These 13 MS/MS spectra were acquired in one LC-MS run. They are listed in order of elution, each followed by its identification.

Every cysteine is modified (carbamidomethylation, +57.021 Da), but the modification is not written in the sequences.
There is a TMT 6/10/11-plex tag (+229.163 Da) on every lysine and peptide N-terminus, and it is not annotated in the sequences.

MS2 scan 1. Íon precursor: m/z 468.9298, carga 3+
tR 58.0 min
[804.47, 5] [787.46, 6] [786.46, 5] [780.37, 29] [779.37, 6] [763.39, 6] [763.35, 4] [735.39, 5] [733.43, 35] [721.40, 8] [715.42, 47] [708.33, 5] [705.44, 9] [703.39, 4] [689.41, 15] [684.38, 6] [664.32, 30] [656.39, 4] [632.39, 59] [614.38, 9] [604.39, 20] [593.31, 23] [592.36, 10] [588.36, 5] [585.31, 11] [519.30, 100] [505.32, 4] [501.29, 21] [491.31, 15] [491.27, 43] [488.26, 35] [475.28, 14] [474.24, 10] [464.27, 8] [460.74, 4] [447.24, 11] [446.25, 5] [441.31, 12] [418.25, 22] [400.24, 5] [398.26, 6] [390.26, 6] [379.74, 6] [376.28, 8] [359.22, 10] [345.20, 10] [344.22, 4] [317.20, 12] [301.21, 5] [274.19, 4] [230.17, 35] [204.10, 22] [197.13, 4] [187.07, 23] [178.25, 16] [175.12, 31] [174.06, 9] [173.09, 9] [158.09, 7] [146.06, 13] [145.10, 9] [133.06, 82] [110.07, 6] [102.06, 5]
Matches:
- EEPVESKE, 90%
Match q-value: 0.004; Protein's organism: Desulfitobacterium hafniense
Explained peaks: 102.06 is E immonium | 230.17 is tag ion | 359.22 is b1 | 488.26 is b2 | 505.32 is y2 | 585.31 is b3 | 592.36 is y3 | 656.39 is a4 | 684.38 is b4 | 703.39 is y4-18 | 721.40 is y4

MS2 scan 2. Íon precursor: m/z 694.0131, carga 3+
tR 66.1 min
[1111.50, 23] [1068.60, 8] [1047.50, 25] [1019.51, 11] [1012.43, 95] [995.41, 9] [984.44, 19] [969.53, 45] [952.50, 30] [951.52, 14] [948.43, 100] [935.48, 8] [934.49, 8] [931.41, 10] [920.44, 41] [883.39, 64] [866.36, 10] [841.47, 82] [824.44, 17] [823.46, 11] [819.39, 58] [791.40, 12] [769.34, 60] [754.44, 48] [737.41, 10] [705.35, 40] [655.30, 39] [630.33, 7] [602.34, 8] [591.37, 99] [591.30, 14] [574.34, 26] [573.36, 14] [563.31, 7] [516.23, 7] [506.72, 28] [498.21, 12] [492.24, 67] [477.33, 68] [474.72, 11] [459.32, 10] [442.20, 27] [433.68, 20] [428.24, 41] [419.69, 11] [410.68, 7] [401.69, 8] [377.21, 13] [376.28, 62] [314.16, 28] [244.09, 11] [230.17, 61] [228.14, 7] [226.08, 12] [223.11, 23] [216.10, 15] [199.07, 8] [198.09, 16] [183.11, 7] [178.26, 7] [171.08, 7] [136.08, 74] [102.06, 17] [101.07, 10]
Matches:
- M(ox)DYNNEVQSYNTK, 99%
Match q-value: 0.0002; Protein's organism: Desulfitobacterium hafniense
Explained peaks: 101.07 is Q immonium | 102.06 is E immonium | 136.08 is Y immonium | 198.09 is internal QS-18 | 216.10 is internal QS | 226.08 is internal NE-18 | 228.14 is internal VQ | 230.17 is tag ion | 244.09 is internal NE | 376.28 is y1 | 377.21 is b1 | 428.24 is b2-64 | 459.32 is y2-18 | 477.33 is y2 | 492.24 is b2 | 573.36 is y3-18 | 574.34 is y3-17 | 591.30 is b3-64 | 591.37 is y3 | 655.30 is b3 | 705.35 is b4-64 | 737.41 is y4-17 | 754.44 is y4 | 769.34 is b4 | 819.39 is b5-64 | 823.46 is y5-18 | 824.44 is y5-17 | 841.47 is y5 | 866.36 is b5-17 | 883.39 is b5 | 948.43 is b6-64 | 951.52 is y6-18 | 952.50 is y6-17 | 969.53 is y6 | 984.44 is a6 | 995.41 is b6-17 | 1012.43 is b6 | 1047.50 is b7-64 | 1068.60 is y7 | 1111.50 is b7

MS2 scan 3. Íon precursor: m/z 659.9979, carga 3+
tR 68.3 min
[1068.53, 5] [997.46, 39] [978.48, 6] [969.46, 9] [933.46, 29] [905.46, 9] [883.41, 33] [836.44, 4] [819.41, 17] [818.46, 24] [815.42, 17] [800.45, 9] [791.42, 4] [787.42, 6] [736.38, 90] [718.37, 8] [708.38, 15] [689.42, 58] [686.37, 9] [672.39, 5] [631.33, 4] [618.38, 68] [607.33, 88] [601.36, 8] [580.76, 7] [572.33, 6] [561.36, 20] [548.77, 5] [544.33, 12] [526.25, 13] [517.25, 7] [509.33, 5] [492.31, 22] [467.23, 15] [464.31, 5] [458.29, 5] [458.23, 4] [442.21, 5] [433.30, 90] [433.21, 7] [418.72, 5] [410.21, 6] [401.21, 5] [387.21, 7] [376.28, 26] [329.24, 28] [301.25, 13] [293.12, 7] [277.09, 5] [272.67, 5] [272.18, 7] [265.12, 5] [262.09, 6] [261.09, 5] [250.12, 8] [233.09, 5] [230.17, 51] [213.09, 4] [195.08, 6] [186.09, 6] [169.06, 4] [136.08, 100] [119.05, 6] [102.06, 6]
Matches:
- VYDEM(ox)NYEAGQGK, 99%
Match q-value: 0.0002; Protein's organism: Desulfitobacterium hafniense
Explained peaks: 102.06 is E immonium | 136.08 is Y immonium | 186.09 is internal GQ | 230.17 is tag ion | 262.09 is internal M(ox)N | 265.12 is internal YE-28 | 272.67 is y3-17^2 | 277.09 is internal EM(ox) | 293.12 is internal YE | 301.25 is a1 | 329.24 is b1 | 376.28 is y1 | 433.30 is y2 | 464.31 is a2 | 492.31 is b2 | 544.33 is y3-17 | 561.36 is y3 | 601.36 is y4-17 | 607.33 is b3 | 618.38 is y4 | 672.39 is y5-17 | 689.42 is y5 | 708.38 is a4 | 718.37 is b4-18 | 736.38 is b4 | 800.45 is y6-18 | 818.46 is y6 | 819.41 is b5-64 | 883.41 is b5 | 933.46 is b6-64 | 969.46 is a6 | 997.46 is b6

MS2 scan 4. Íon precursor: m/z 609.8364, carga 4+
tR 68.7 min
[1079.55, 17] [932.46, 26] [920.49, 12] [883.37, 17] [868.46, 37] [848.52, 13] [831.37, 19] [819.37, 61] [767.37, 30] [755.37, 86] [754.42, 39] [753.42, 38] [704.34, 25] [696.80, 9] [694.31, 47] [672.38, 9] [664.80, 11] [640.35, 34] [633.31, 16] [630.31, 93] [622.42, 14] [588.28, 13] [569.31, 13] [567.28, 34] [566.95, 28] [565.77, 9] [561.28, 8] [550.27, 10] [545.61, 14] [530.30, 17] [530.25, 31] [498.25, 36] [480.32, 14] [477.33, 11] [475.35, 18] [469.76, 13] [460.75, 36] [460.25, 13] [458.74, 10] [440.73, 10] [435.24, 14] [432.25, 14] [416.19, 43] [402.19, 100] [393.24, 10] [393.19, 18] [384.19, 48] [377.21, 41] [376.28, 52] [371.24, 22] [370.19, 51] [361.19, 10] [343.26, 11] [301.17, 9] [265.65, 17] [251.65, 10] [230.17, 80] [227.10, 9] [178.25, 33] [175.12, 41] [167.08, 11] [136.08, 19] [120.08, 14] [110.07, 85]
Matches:
- YHAEEEKNEPEFVK, 99%
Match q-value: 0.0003; Protein's organism: Desulfitobacterium hafniense
Explained peaks: 110.07 is H immonium | 120.08 is F immonium | 136.08 is Y immonium | 230.17 is tag ion | 265.65 is b2^2 | 301.17 is b3^2 | 376.28 is y1 | 393.24 is b1 | 475.35 is y2 | 530.30 is b2 | 622.42 is y3 | 848.52 is y5

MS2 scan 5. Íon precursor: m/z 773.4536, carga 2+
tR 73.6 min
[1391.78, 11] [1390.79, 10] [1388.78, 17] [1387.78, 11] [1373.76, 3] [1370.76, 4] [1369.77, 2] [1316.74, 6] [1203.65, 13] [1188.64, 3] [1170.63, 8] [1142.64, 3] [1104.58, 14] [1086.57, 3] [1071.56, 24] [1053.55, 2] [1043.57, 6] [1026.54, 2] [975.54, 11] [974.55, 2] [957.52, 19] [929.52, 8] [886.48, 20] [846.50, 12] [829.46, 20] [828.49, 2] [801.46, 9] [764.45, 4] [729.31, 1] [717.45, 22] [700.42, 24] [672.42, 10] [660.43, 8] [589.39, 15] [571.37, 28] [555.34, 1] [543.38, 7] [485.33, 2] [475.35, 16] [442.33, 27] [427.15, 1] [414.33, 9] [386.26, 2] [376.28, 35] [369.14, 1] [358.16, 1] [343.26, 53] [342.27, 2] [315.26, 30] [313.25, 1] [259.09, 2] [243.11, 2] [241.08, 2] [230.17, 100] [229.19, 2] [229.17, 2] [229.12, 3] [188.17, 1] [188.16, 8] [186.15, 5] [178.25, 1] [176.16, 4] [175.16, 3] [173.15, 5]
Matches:
- LVEEEGANVK, 99%
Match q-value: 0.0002; Protein's organism: Desulfitobacterium hafniense
Explained peaks: 229.12 is internal VE | 230.17 is tag ion | 241.08 is internal EE-18 | 243.11 is internal GAN | 259.09 is internal EE | 315.26 is a1 | 343.26 is b1 | 358.16 is internal VEE | 376.28 is y1 | 414.33 is a2 | 442.33 is b2 | 475.35 is y2 | 543.38 is a3 | 571.37 is b3 | 589.39 is y3 | 660.43 is y4 | 672.42 is a4 | 700.42 is b4 | 717.45 is y5 | 764.45 is prec-18^2 | 801.46 is a5 | 828.49 is y6-18 | 829.46 is b5 | 846.50 is y6 | 886.48 is b6 | 929.52 is a7 | 957.52 is b7 | 975.54 is y7 | 1043.57 is a8 | 1053.55 is b8-18 | 1071.56 is b8 | 1086.57 is y8-18 | 1104.58 is y8 | 1142.64 is a9 | 1170.63 is b9 | 1203.65 is y9

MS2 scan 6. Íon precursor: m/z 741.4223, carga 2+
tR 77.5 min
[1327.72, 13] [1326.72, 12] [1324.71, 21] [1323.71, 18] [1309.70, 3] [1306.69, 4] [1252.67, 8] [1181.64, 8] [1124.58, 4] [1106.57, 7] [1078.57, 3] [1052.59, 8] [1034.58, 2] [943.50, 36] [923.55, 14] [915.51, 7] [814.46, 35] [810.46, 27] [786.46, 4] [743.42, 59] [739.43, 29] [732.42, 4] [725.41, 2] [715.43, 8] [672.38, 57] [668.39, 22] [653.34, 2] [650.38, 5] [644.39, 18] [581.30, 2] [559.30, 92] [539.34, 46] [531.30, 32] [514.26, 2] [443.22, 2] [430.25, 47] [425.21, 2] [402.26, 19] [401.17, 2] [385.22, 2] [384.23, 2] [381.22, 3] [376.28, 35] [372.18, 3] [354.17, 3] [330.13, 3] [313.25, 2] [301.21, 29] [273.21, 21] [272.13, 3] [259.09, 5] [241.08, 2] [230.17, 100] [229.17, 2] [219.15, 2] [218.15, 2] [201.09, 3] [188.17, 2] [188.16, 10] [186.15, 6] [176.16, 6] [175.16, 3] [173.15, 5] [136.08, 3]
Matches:
- AEELAAEYK, 99%
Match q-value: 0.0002; Protein's organism: Desulfitobacterium hafniense
Explained peaks: 136.08 is Y immonium | 201.09 is internal AE | 230.17 is tag ion | 241.08 is internal EE-18 | 259.09 is internal EE | 272.13 is internal AAE | 273.21 is a1 | 301.21 is b1 | 354.17 is internal EEL-18 | 372.18 is internal EEL | 376.28 is y1 | 402.26 is a2 | 430.25 is b2 | 443.22 is internal EELA | 531.30 is a3 | 539.34 is y2 | 559.30 is b3 | 644.39 is a4 | 650.38 is y3-18 | 668.39 is y3 | 672.38 is b4 | 715.43 is a5 | 725.41 is b5-18 | 732.42 is prec-18^2 | 739.43 is y4 | 743.42 is b5 | 786.46 is a6 | 810.46 is y5 | 814.46 is b6 | 915.51 is a7 | 923.55 is y6 | 943.50 is b7 | 1034.58 is y7-18 | 1052.59 is y7 | 1078.57 is a8 | 1106.57 is b8 | 1181.64 is y8

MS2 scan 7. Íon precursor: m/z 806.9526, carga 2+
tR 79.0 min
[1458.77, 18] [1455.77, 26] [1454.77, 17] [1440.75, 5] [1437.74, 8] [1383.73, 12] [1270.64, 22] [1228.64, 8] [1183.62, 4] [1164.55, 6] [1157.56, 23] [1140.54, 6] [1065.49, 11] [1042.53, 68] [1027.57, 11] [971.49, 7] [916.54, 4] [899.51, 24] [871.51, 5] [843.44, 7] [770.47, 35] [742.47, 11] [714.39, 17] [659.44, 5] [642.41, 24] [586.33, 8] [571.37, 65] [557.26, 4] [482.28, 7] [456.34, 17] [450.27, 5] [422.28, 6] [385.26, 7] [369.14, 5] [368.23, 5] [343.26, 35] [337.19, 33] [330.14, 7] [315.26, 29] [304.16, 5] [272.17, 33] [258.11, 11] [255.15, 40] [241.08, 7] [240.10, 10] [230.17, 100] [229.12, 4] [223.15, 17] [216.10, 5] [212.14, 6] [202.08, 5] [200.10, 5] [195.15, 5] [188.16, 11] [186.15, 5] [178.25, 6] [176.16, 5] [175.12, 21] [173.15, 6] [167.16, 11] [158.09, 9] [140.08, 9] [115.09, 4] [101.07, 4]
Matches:
- LLDAQEQSNLPR, 99%
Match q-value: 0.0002; Protein's organism: Desulfitobacterium hafniense
Explained peaks: 101.07 is Q immonium | 158.09 is y1-17 | 175.12 is y1 | 200.10 is internal AQ | 202.08 is internal SN | 216.10 is internal QS | 229.12 is internal LD | 230.17 is tag ion | 240.10 is internal QE-18 | 255.15 is y2-17 | 258.11 is internal QE | 272.17 is y2 | 315.26 is a1 | 330.14 is internal QSN | 343.26 is b1 | 368.23 is y3-17 | 385.26 is y3 | 456.34 is b2 | 482.28 is y4-17 | 571.37 is b3 | 586.33 is y5 | 642.41 is b4 | 714.39 is y6 | 742.47 is a5 | 770.47 is b5 | 843.44 is y7 | 871.51 is a6 | 899.51 is b6 | 971.49 is y8 | 1027.57 is b7 | 1042.53 is y9 | 1140.54 is y10-17 | 1157.56 is y10 | 1228.64 is b9 | 1270.64 is y11

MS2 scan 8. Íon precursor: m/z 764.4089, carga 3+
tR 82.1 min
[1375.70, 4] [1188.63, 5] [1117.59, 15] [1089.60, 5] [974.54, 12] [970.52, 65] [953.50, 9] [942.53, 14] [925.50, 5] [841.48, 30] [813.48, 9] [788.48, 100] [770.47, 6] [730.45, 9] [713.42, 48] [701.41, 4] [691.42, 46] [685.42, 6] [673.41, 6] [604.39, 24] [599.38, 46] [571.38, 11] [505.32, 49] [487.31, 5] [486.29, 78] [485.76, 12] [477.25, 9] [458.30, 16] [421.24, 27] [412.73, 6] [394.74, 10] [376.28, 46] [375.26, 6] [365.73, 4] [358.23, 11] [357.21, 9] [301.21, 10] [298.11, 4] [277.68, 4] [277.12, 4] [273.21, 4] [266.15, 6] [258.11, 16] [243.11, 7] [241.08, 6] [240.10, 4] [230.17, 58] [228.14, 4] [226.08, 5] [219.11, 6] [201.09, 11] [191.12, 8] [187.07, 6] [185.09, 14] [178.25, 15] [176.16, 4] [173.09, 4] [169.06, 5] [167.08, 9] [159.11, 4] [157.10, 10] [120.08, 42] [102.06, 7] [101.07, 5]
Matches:
- AGQLNQEFAEGEPSVEK, 99%
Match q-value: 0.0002; Protein's organism: Desulfitobacterium hafniense
Explained peaks: 101.07 is Q immonium | 102.06 is E immonium | 120.08 is F immonium | 157.10 is internal PS-28 | 167.08 is internal PS-18 | 169.06 is internal EG-18 | 173.09 is internal AE-28 | 185.09 is internal PS | 187.07 is internal EG | 191.12 is internal FA-28 | 201.09 is internal AE | 219.11 is internal FA | 228.14 is internal LN | 230.17 is tag ion | 240.10 is internal QE-18 | 243.11 is internal NQ | 258.11 is internal QE | 273.21 is a1 | 277.12 is internal EF | 301.21 is b1 | 358.23 is b2 | 376.28 is y1 | 394.74 is y5^2 | 458.30 is a3 | 486.29 is b3 | 487.31 is y2-18 | 505.32 is y2 | 571.38 is a4 | 599.38 is b4 | 604.39 is y3 | 673.41 is y4-18 | 685.42 is a5 | 691.42 is y4 | 713.42 is b5 | 770.47 is y5-18 | 788.48 is y5 | 813.48 is a6 | 841.48 is b6 | 942.53 is a7 | 953.50 is b7-17 | 970.52 is b7 | 974.54 is y7 | 1089.60 is a8 | 1117.59 is b8 | 1188.63 is b9

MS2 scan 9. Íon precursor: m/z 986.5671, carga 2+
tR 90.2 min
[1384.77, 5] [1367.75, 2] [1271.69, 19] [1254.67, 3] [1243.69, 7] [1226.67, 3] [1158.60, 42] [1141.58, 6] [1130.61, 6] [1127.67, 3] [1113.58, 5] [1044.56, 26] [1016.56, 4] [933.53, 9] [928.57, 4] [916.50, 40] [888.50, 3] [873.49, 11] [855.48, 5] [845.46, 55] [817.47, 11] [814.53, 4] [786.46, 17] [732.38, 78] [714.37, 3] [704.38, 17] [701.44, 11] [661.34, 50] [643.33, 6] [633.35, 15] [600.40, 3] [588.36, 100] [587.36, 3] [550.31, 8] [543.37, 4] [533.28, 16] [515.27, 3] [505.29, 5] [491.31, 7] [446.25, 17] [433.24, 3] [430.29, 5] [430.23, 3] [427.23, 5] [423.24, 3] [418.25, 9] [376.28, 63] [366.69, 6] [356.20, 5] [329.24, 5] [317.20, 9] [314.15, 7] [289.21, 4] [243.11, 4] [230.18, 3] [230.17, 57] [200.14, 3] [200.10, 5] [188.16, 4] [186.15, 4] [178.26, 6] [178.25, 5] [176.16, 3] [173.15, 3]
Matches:
- SESQALAQNLIPDK, 99%
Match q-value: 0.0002; Protein's organism: Desulfitobacterium hafniense
Explained peaks: 200.10 is internal QA | 230.17 is tag ion | 243.11 is internal QN | 289.21 is a1 | 314.15 is internal AQN | 317.20 is b1 | 356.20 is internal QNL | 376.28 is y1 | 418.25 is a2 | 427.23 is internal LAQN | 446.25 is b2 | 491.31 is y2 | 505.29 is a3 | 515.27 is b3-18 | 533.28 is b3 | 588.36 is y3 | 633.35 is a4 | 643.33 is b4-18 | 661.34 is b4 | 701.44 is y4 | 704.38 is a5 | 714.37 is b5-18 | 732.38 is b5 | 814.53 is y5 | 817.47 is a6 | 845.46 is b6 | 888.50 is a7 | 916.50 is b7 | 928.57 is y6 | 1016.56 is a8 | 1044.56 is b8 | 1127.67 is y8 | 1130.61 is a9 | 1141.58 is b9-17 | 1158.60 is b9 | 1243.69 is a10 | 1254.67 is b10-17 | 1271.69 is b10 | 1367.75 is b11-17 | 1384.77 is b11

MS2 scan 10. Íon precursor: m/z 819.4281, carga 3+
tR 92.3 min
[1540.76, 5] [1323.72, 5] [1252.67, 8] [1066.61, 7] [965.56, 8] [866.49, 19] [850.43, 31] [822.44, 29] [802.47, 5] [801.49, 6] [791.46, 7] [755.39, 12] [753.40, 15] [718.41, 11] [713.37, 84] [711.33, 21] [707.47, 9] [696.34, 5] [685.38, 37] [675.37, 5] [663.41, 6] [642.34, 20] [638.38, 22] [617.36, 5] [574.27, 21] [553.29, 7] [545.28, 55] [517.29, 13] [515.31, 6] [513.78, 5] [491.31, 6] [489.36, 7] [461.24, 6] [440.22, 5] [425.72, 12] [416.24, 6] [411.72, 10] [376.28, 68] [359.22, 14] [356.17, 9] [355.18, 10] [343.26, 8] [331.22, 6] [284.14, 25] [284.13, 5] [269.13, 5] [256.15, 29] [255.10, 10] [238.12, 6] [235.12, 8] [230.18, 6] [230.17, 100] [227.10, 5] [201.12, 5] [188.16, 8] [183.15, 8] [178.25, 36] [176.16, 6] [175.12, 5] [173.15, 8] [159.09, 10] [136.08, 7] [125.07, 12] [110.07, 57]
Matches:
- EGEPAHPWAGETVIDFDK, 99%
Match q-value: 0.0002; Protein's organism: Desulfitobacterium hafniense
Explained peaks: 110.07 is H immonium | 159.09 is W immonium | 201.12 is internal TV | 227.10 is internal EP | 230.17 is tag ion | 235.12 is internal HP | 256.15 is internal PW-28 | 284.13 is internal GEP | 284.14 is internal PW | 331.22 is a1 | 355.18 is internal PWA | 359.22 is b1 | 376.28 is y1 | 416.24 is b2 | 425.72 is b6^2 | 491.31 is y2 | 517.29 is a3 | 545.28 is b3 | 638.38 is y3 | 642.34 is b4 | 685.38 is a5 | 713.37 is b5 | 753.40 is y4 | 755.39 is y11^2 | 822.44 is a6 | 850.43 is b6 | 866.49 is y5 | 965.56 is y6 | 1066.61 is y7 | 1252.67 is y9 | 1323.72 is y10

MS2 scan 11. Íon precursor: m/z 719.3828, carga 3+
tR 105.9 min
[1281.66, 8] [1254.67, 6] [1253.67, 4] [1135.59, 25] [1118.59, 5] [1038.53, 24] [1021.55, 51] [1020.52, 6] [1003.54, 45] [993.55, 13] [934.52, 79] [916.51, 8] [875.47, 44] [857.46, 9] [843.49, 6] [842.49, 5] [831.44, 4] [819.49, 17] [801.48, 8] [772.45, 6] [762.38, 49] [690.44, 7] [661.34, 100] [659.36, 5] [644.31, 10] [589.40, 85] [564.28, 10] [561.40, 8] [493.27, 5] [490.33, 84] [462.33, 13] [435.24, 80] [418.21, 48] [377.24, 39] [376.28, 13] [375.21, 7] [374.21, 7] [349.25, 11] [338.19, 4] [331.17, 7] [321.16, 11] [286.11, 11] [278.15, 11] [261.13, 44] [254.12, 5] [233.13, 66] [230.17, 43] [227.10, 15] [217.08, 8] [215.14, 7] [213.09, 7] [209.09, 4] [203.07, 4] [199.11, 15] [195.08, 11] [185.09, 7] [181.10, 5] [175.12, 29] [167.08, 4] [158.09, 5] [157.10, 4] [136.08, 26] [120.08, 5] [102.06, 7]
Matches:
- FLVETDSPYLTPEPYR, 99%
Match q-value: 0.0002; Protein's organism: Desulfitobacterium hafniense
Explained peaks: 102.06 is E immonium | 120.08 is F immonium | 136.08 is Y immonium | 157.10 is internal SP-28 | 158.09 is y1-17 | 167.08 is internal SP-18 | 175.12 is y1 | 181.10 is internal TP-18 | 185.09 is internal SP | 199.11 is internal TP | 203.07 is internal DS | 209.09 is internal PE-18 | 215.14 is internal LT | 217.08 is internal TD | 227.10 is internal PE | 230.17 is tag ion | 233.13 is internal PY-28 | 261.13 is internal PY | 321.16 is y2-17 | 331.17 is y5^2 | 338.19 is y2 | 349.25 is a1 | 374.21 is internal PYL | 377.24 is b1 | 418.21 is y3-17 | 435.24 is y3 | 462.33 is a2 | 490.33 is b2 | 561.40 is a3 | 564.28 is y4 | 589.40 is b3 | 644.31 is y5-17 | 661.34 is y5 | 762.38 is y6 | 801.48 is b5-18 | 819.49 is b5 | 857.46 is y7-18 | 875.47 is y7 | 916.51 is b6-18 | 934.52 is b6 | 993.55 is a7 | 1003.54 is b7-18 | 1020.52 is y8-18 | 1021.55 is b7 | 1038.53 is y8 | 1135.59 is y9 | 1253.67 is a9 | 1254.67 is a9+i | 1281.66 is b9

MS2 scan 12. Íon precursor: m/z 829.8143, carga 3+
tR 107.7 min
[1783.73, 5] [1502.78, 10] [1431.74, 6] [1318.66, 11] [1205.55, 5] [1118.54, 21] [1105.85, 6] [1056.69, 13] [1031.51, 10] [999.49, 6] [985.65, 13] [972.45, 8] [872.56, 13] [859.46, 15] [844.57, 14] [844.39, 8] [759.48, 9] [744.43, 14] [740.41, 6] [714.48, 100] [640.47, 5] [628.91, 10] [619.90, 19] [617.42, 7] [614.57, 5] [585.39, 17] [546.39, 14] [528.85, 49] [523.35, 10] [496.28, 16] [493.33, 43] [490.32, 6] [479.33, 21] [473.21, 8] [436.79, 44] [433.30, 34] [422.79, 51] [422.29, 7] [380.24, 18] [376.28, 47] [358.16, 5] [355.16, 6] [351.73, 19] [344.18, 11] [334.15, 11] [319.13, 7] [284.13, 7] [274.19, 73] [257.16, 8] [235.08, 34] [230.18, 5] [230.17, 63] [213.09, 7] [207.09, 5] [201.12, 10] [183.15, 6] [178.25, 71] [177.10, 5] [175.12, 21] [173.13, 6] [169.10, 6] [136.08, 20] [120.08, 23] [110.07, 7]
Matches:
- KDGLIAISLSGDDELIDVR, 99%
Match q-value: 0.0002; Protein's organism: Desulfitobacterium hafniense
Explained peaks: 175.12 is y1 | 230.17 is tag ion | 257.16 is y2-17 | 274.19 is y2 | 351.73 is b2^2 | 358.16 is internal DEL | 380.24 is b3^2 | 436.79 is b4^2 | 493.33 is b5^2 | 528.85 is b6^2 | 585.39 is b7^2 | 619.90 is b8-18^2 | 628.91 is b8^2 | 744.43 is y6 | 759.48 is b3 | 844.57 is a4 | 859.46 is y7 | 872.56 is b4 | 985.65 is b5 | 1031.51 is y9 | 1056.69 is b6 | 1118.54 is y10 | 1318.66 is y12 | 1431.74 is y13 | 1502.78 is y14

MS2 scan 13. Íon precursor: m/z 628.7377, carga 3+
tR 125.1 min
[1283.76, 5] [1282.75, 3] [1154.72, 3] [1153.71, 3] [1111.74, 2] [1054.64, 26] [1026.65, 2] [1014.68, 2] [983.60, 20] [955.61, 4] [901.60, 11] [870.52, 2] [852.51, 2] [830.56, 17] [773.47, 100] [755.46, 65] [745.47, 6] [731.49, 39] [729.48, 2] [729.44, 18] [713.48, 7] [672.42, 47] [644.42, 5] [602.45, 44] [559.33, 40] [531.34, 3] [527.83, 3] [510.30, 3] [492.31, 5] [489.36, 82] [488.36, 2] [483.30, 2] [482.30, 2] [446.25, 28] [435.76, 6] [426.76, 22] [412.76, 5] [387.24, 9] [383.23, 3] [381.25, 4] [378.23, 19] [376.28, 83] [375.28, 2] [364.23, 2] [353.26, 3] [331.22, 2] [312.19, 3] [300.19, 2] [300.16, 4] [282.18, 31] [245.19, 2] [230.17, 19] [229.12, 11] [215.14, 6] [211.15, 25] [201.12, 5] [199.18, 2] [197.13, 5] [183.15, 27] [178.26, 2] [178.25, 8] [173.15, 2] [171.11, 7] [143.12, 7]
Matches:
- TDLLTPLAVEILK, 99%
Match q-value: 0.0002; Protein's organism: Desulfitobacterium hafniense
Explained peaks: 143.12 is internal AV-28 | 171.11 is internal AV | 183.15 is internal PL-28 | 197.13 is internal LT-18 | 201.12 is internal DL-28 | 211.15 is internal PL | 215.14 is internal LT | 229.12 is internal DL | 230.17 is tag ion | 245.19 is y2^2 | 282.18 is internal PLA | 300.16 is internal AVE | 312.19 is internal LTP | 331.22 is b1 | 376.28 is y1 | 381.25 is internal PLAV | 383.23 is internal TPLA | 446.25 is b2 | 489.36 is y2 | 510.30 is internal PLAVE | 531.34 is a3 | 559.33 is b3 | 602.45 is y3 | 644.42 is a4 | 672.42 is b4 | 713.48 is y4-18 | 731.49 is y4 | 745.47 is a5 | 755.46 is b5-18 | 773.47 is b5 | 830.56 is y5 | 852.51 is b6-18 | 870.52 is b6 | 901.60 is y6 | 955.61 is a7 | 983.60 is b7 | 1014.68 is y7 | 1026.65 is a8 | 1054.64 is b8 | 1111.74 is y8 | 1153.71 is b9 | 1154.72 is b9+i | 1282.75 is b10 | 1283.76 is b10+i

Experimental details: The sample was taken from Desulfitobacterium hafniense DCB-2. Conditions of this sample: strain: DCB-2; material: cells; extract: OFF-Gel peptide fraction; fraction: 01. Digested with trypsin. The peptide ions were fragmented by HCD; the mass spectrometer was Orbitrap Fusion Lumos.